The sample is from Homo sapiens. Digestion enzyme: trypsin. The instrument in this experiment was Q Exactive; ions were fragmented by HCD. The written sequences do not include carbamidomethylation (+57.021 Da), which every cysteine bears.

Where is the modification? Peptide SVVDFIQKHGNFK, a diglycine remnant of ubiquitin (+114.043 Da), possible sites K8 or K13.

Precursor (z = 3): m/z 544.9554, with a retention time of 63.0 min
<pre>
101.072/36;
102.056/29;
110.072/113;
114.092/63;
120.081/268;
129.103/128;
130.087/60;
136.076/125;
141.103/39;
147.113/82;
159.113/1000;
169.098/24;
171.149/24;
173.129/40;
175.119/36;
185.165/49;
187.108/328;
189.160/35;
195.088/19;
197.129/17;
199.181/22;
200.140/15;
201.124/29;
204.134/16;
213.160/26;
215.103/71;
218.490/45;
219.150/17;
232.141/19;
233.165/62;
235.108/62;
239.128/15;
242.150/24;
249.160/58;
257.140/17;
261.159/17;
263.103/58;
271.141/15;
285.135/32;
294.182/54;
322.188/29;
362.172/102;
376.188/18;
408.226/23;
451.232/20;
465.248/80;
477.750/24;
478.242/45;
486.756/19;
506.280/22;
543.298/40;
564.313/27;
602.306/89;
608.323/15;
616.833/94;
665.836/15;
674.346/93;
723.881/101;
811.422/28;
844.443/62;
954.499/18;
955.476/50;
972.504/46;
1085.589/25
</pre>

SVVDFIQK(gg)HGNFK, modified at K8. Take y1 at 147.113, y4 at 465.248 and y5 at 602.306: this evidence fits K8 and not K13.

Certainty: 99%
Assignments: 147.113: y1 +K; 294.182: y2 +F; 408.226: y3 +N; 465.248: y4 +G; 602.306: y5 +H; 844.443: y6 +K(gg); 972.504: y7 +Q; 486.756: y7^2; 1085.589: y8 +I; 543.298: y8^2; 616.833: y9^2 +F; 674.346: y10^2 +D; 723.881: y11^2 +V; 187.108: b2 +SV; 129.103: y1-H2O; 130.087: y1-NH3; 955.476: y7-NH3; 478.242: y7-NH3^2; 608.323: y9-NH3^2; 665.836: y10-NH3^2; 169.098: b2-H2O; 159.113: a2; 195.088: internal HG; 215.103: internal VD; 233.165: internal FI-CO; 235.108: internal DF-CO; 242.150: internal IQ; 261.159: internal FI; 263.103: internal DF; 362.172: internal VDF; 376.188: internal DFI; 101.072: Imm-Q; 110.072: Imm-H; 120.081: Imm-F